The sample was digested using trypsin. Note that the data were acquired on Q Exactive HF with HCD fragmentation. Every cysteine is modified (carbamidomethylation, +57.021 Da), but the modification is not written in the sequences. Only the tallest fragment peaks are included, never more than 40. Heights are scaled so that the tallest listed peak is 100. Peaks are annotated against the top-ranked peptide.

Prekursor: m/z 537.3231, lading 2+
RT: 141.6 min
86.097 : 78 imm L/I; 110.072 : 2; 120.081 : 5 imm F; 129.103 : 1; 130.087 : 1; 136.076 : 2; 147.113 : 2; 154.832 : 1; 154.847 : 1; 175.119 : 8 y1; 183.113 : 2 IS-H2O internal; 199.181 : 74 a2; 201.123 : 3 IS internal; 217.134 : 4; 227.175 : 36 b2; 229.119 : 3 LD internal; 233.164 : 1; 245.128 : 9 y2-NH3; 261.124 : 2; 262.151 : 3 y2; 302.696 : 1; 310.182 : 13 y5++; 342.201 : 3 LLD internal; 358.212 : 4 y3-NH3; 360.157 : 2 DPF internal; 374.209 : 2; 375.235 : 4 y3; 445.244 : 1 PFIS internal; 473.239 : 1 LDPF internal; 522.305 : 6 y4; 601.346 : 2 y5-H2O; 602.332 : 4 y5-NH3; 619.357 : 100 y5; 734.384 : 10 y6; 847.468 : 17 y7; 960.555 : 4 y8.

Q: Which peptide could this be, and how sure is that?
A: LLLDPFISR (prob. 0.99)

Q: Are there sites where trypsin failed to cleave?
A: No missed cleavages.

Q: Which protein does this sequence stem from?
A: COP9 signalosome complex subunit 1 (csn-1, Q9GS00, Caenorhabditis elegans), residues 421 to 429.

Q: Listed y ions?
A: y1, y2, y3, y4, y5, y6, y7 and y8.